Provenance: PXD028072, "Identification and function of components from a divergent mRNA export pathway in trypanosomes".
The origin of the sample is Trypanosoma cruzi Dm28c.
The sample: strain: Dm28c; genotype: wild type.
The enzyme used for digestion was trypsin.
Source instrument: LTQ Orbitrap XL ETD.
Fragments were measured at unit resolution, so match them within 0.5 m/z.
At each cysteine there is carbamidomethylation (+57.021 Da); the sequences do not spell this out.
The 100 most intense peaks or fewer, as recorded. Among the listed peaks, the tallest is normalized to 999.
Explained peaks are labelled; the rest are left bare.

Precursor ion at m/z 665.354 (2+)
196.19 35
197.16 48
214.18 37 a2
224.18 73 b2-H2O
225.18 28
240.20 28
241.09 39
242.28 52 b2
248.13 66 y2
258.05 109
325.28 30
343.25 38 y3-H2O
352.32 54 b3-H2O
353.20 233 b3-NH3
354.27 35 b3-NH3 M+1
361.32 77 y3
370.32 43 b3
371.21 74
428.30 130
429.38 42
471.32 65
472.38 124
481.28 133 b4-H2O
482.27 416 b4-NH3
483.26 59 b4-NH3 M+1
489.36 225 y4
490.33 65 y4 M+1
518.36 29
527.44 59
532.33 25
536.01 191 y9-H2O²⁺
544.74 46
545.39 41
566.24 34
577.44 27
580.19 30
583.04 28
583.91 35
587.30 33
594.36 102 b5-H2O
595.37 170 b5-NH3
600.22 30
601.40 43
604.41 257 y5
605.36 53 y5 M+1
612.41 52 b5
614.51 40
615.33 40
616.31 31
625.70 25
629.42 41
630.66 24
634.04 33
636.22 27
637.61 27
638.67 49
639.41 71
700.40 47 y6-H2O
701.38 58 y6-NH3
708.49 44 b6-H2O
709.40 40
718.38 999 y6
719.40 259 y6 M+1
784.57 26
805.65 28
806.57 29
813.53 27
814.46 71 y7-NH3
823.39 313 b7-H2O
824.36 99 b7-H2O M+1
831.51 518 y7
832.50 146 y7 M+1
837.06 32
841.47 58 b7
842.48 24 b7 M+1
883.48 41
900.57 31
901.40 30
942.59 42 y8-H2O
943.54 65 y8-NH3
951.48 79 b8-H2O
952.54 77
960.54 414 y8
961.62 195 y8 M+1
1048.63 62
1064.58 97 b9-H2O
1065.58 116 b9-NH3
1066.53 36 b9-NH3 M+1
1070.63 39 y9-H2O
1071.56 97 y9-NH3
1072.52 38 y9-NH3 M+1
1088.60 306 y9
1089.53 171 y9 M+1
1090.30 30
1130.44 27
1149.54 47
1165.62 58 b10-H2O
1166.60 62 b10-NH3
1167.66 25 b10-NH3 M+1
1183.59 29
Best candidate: QLQELNDQLTK
Match confidence: 0.99
Modifications: none | Molecular formula: C56H96N16O21 | Backbone bonds with an ion: 8 of 10 | Protein: C2 domain-containing protein (TCDM_11424, V5B4V3) | Protein's organism: Trypanosoma cruzi